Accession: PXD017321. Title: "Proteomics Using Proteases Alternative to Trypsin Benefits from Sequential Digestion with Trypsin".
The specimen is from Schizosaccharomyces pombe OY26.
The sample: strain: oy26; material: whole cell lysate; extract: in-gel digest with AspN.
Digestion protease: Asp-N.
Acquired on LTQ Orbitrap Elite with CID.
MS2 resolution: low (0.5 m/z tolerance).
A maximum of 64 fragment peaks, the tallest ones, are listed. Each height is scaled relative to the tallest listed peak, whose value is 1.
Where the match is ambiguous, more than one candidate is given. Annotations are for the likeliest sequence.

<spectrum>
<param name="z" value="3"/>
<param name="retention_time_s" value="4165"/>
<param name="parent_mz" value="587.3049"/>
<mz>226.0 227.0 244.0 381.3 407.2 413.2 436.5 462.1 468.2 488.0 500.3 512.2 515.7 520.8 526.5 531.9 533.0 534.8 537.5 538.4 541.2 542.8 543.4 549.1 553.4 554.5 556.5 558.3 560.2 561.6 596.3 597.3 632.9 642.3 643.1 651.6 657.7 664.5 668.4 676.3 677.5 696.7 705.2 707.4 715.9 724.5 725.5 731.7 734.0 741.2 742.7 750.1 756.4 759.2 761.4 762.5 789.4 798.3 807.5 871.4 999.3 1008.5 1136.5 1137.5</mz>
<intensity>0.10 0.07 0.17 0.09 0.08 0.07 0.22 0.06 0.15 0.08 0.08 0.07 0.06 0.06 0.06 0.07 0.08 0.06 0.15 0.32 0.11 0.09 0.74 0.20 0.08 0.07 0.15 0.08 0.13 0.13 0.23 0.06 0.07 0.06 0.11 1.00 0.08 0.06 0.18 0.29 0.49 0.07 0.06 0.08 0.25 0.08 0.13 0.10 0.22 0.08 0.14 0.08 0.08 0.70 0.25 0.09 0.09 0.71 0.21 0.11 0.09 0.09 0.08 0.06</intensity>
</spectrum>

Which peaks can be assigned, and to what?
y3 407.2, y5 664.5, y6 761.4, y6^2+ 381.3, y10^2+ 651.6, y11^2+ 715.9, y12^2+ 759.2, b2 244.0, b5 556.5, b7 871.4, b8 999.3, b8^2+ 500.3, b9^2+ 549.1, b11^2+ 677.5, b12^2+ 734.0, b13^2+ 798.3, y12-H2O^2+ 750.1, b5-H2O 538.4, b6-H2O 724.5, b11-H2O^2+ 668.4, b7^2+ or y7-H2O^2+ 436.5, y6 isotope 762.5

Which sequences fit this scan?
DQSKPWEQPKELKF [confident, 99%]

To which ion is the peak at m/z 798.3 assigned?
For m/z 798.3, the assignment is b13^2+: the first 13 residues (DQSKPWEQPKELK), charge 2+.

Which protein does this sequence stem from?
S-adenosylmethionine synthase (sam1, O60198), residues 369 to 382.

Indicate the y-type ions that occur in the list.
y3, y5, y6, y10, y11 and y12.